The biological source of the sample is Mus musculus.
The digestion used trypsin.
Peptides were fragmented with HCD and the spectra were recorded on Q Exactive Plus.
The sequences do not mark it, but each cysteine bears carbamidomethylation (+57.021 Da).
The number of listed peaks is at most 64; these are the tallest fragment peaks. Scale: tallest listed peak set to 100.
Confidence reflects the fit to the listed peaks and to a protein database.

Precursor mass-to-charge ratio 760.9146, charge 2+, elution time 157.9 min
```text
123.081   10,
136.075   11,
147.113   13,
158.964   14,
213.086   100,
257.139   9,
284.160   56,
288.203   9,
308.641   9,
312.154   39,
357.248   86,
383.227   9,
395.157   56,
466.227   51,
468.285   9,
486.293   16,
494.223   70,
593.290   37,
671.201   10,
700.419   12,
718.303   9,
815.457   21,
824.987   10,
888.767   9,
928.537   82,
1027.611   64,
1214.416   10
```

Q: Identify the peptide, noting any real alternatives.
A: (pyro)-QAPDVVLDTLEPLK (confidence 0.99)

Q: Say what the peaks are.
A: y1 147.113, int. PD 213.086, int. PDV 312.154, y3 357.248, b4 395.157, a5 466.227, y4-18 468.285, y4 486.293, b5 494.223, b6 593.290, y6 700.419, y7 815.457, y8 928.537, y9 1027.611